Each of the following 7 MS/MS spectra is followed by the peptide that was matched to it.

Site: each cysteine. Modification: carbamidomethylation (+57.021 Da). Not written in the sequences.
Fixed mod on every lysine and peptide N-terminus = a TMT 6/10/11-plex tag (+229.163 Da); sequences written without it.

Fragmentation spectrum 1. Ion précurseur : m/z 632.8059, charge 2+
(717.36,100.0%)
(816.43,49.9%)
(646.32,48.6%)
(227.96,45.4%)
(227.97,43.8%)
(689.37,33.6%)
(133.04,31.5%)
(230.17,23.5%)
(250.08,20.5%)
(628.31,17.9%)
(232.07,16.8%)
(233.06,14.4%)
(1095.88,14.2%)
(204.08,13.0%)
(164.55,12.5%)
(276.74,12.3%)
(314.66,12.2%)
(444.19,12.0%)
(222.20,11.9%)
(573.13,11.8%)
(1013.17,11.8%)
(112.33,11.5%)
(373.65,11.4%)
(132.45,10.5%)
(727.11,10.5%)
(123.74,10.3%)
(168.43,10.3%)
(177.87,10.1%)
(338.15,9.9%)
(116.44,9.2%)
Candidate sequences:
* EAESAVQACA - probable, 90%
Ion assignments:
- 250.08: y(2) +CA
- 646.32: b(4)
- 717.36: b(5) +A
- 816.43: b(6) +V
- 232.07: y(2)-18
- 628.31: b(4)-18
- 689.37: a(5)
- 133.04: C(cam) immonium
- 230.17: cleaved tag

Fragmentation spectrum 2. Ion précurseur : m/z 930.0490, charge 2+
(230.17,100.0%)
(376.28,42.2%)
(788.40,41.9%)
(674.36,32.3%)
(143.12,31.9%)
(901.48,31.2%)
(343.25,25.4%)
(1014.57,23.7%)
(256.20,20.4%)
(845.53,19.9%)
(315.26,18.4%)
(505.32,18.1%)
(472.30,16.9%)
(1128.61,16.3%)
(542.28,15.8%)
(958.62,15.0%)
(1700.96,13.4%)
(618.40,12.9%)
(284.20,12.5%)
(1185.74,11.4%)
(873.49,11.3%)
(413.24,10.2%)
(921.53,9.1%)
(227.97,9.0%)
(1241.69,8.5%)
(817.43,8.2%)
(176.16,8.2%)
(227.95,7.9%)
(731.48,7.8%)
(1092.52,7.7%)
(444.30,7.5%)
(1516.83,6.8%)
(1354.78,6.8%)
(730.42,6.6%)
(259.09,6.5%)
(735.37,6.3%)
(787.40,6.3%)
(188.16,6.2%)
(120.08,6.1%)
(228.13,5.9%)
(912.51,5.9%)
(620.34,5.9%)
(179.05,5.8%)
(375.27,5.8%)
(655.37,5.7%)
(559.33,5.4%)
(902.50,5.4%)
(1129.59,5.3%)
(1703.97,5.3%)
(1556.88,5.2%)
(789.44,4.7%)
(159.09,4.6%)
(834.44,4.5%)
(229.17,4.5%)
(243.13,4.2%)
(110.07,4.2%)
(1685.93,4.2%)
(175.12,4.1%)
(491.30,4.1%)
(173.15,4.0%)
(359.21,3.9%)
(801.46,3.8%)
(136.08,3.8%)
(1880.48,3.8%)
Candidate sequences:
* IESDNLINLLEK - secure, 99%
Ion assignments:
- 376.28: y(1) +K
- 505.32: y(2) +E
- 618.40: y(3) +L
- 731.48: y(4) +L
- 845.53: y(5) +N
- 958.62: y(6) +I
- 1185.74: y(8) +NL
- 1516.83: y(11) +ESD
- 343.25: b(1) +I
- 472.30: b(2) +E
- 559.33: b(3) +S
- 674.36: b(4) +D
- 788.40: b(5) +N
- 901.48: b(6) +L
- 1014.57: b(7) +I
- 1128.61: b(8) +N
- 1241.69: b(9) +L
- 1354.78: b(10) +L
- 315.26: a(1)
- 444.30: a(2)
- 873.49: a(6)
- 921.53: precursor-17^2
- 228.13: int. NL
- 243.13: int. LE
- 230.17: cleaved tag

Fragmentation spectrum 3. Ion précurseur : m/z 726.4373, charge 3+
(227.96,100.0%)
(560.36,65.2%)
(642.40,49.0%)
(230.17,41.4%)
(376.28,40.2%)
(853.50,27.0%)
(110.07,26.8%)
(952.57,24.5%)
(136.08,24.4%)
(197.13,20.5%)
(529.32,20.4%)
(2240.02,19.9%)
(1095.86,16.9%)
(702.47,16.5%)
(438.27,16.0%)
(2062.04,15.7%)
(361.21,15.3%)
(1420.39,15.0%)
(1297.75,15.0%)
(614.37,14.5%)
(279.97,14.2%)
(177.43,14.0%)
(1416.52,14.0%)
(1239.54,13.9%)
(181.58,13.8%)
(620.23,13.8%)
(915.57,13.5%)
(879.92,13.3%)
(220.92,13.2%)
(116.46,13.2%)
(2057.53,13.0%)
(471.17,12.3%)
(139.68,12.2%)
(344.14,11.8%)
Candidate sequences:
* AVEIPNVPVEIQVPSK - probable, 90%
Ion assignments:
- 376.28: y(1) +K
- 560.36: y(3) +PS
- 529.32: b(3) +AVE
- 642.40: b(4) +I
- 853.50: b(6) +PN
- 952.57: b(7) +V
- 230.17: cleaved tag

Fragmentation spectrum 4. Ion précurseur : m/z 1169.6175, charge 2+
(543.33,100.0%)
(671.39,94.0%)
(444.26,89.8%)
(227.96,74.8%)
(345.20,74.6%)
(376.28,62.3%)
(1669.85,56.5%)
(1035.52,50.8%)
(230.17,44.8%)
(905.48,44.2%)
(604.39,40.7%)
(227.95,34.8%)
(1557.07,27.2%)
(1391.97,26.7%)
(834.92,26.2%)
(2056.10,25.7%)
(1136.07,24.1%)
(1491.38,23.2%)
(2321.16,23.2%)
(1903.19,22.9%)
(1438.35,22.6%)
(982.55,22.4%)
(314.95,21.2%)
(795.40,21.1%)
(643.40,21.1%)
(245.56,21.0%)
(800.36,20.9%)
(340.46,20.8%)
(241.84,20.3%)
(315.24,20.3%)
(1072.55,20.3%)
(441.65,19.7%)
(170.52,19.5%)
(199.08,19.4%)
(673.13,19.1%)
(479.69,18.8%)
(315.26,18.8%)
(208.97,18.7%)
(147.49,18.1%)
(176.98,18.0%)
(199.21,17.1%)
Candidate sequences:
* DVVQPGVGSHVEGEDEVK - probable, 90%
Ion assignments:
- 376.28: y(1) +K
- 604.39: y(3) +EV
- 905.48: y(6) +GED
- 345.20: b(1) +D
- 444.26: b(2) +V
- 543.33: b(3) +V
- 671.39: b(4) +Q
- 643.40: a(4)
- 230.17: cleaved tag

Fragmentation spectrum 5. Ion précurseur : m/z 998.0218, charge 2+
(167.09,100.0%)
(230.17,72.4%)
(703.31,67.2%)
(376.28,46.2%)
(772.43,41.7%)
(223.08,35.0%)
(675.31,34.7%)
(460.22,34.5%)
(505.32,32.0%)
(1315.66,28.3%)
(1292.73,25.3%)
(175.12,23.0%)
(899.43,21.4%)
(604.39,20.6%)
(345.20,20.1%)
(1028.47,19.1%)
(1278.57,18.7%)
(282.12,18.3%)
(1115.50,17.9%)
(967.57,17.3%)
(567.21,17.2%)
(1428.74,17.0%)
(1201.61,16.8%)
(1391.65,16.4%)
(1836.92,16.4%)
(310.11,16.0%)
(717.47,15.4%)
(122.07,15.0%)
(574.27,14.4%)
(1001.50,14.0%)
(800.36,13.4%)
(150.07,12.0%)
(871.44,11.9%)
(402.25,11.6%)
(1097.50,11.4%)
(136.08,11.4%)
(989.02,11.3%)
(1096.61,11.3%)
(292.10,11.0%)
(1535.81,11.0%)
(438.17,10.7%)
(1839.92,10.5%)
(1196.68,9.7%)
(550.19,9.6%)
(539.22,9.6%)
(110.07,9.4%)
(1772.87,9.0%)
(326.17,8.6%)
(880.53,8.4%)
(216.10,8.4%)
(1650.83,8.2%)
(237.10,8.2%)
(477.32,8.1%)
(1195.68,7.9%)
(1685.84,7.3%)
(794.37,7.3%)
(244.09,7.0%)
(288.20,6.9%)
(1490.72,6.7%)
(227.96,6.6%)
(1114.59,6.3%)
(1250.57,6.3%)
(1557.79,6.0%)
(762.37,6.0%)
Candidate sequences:
* DDGGEPVESYLVEK - secure, 99%
Ion assignments:
- 376.28: y(1) +K
- 505.32: y(2) +E
- 604.39: y(3) +V
- 717.47: y(4) +L
- 880.53: y(5) +Y
- 967.57: y(6) +S
- 1096.61: y(7) +E
- 1195.68: y(8) +V
- 1292.73: y(9) +P
- 1535.81: y(12) +GGE
- 1650.83: y(13) +D
- 345.20: b(1) +D
- 460.22: b(2) +D
- 574.27: b(4) +GG
- 703.31: b(5) +E
- 800.36: b(6) +P
- 899.43: b(7) +V
- 1028.47: b(8) +E
- 1115.50: b(9) +S
- 1278.57: b(10) +Y
- 1391.65: b(11) +L
- 1490.72: b(12) +V
- 1097.50: b(9)-18
- 675.31: a(5)
- 871.44: a(7)
- 1250.57: a(10)
- 244.09: int. GGE
- 326.17: int. EPV
- 136.08: Y immonium
- 230.17: cleaved tag
- 1196.68: y(8) 13C

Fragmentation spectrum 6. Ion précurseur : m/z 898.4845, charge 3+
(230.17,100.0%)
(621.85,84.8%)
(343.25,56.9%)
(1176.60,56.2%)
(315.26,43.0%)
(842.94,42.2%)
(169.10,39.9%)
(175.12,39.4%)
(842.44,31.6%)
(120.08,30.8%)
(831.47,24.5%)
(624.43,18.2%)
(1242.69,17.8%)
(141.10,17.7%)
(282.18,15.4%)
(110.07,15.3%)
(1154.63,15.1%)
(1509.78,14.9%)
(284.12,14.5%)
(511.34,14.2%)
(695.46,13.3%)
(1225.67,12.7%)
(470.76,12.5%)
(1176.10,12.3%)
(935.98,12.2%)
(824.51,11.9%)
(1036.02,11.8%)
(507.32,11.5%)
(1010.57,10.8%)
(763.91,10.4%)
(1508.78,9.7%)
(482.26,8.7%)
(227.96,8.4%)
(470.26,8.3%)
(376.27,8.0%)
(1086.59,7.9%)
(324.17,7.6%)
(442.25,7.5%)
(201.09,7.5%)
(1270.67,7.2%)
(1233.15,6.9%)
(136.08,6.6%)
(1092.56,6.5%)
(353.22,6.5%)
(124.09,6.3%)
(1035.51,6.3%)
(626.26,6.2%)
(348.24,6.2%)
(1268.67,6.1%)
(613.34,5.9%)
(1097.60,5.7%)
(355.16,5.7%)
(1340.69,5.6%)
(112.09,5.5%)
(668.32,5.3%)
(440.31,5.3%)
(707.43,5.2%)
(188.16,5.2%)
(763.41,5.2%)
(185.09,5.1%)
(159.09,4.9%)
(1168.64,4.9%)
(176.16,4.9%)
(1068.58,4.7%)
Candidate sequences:
* LPAIAEADSAPADAPSRPLGIFER - secure, 99%
Ion assignments:
- 175.12: y(1) +R
- 831.47: y(7)
- 1242.69: y(11)
- 621.85: y(11)^2
- 763.41: y(14)^2 +PAD
- 842.44: y(16)^2 +SA
- 1035.51: y(20)^2
- 1176.10: y(23)^2 +PAI
- 343.25: b(1) +L
- 440.31: b(2) +P
- 511.34: b(3) +A
- 624.43: b(4) +I
- 695.46: b(5) +A
- 824.51: b(6) +E
- 1010.57: b(8) +AD
- 1097.60: b(9) +S
- 1168.64: b(10) +A
- 1154.63: y(10)-17
- 1225.67: y(11)-17
- 613.34: y(11)-17^2
- 1340.69: y(12)-17
- 1508.78: y(14)-17
- 315.26: a(1)
- 141.10: int. PA-28
- 169.10: int. PA
- 185.09: int. PS
- 201.09: int. AE
- 282.18: int. PAI
- 284.12: int. PAD
- 353.22: int. PAIA
- 355.16: int. APAD
- 482.26: int. PAIAE
- 112.09: R-17 immonium
- 120.08: F immonium
- 230.17: cleaved tag
- 842.94: y(16)^2 13C
- 1036.02: y(20)^2 13C
- 1509.78: y(14)-17 13C

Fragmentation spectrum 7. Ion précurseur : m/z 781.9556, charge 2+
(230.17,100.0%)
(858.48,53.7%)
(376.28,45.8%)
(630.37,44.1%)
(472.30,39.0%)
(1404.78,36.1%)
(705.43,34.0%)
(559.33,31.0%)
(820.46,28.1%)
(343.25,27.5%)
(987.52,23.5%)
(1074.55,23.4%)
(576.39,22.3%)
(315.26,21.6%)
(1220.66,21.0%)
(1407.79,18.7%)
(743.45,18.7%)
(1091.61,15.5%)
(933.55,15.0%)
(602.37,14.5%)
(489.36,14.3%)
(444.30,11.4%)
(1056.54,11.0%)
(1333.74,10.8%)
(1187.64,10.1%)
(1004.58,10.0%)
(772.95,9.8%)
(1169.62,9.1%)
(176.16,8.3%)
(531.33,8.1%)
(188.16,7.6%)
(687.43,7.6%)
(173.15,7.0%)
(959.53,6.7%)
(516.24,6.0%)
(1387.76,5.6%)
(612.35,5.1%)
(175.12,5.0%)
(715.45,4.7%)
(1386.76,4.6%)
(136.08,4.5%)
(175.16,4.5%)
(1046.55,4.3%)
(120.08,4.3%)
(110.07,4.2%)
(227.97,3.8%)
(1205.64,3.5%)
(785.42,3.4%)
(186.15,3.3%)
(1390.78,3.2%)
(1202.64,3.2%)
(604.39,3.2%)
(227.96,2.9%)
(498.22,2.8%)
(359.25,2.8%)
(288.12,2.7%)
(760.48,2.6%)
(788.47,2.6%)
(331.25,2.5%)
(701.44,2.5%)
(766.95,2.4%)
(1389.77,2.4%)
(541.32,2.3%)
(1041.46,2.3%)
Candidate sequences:
* LESAIDESIK - secure, 99%
Ion assignments:
- 376.28: y(1) +K
- 489.36: y(2) +I
- 576.39: y(3) +S
- 705.43: y(4) +E
- 820.46: y(5) +D
- 933.55: y(6) +I
- 1004.58: y(7) +A
- 1091.61: y(8) +S
- 1220.66: y(9) +E
- 343.25: b(1) +L
- 472.30: b(2) +E
- 559.33: b(3) +S
- 630.37: b(4) +A
- 743.45: b(5) +I
- 858.48: b(6) +D
- 987.52: b(7) +E
- 1074.55: b(8) +S
- 1187.64: b(9) +I
- 359.25: y(1)-17
- 687.43: y(4)-18
- 1202.64: y(9)-18
- 541.32: b(3)-18
- 612.35: b(4)-18
- 1056.54: b(8)-18
- 1169.62: b(9)-18
- 315.26: a(1)
- 444.30: a(2)
- 531.33: a(3)
- 602.37: a(4)
- 715.45: a(5)
- 959.53: a(7)
- 1046.55: a(8)
- 772.95: precursor-18^2
- 288.12: int. ESA
- 230.17: cleaved tag

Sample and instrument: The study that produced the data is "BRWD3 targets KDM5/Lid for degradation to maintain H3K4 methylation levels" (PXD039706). This one is from Drosophila melanogaster. The study asks how the Cul4-DDB1 substrate receptor BRWD3 controls H3K4 methylation in Drosophila. Anti-HA immunoprecipitates from embryos expressing BRWD3-HA and from Oregon-R control embryos (three biological replicates each) were TMT-labelled, pooled and analysed together to find BRWD3 interactors. Sample conditions: material: embryos; time: 18-24 h after egg laying; extract: anti-HA immunoprecipitation; mixed conditions: BRWD3-HA IP and Oregon-R control IP, 3 replicates each. Protease for the digest: trypsin. Setup: Orbitrap Fusion, HCD.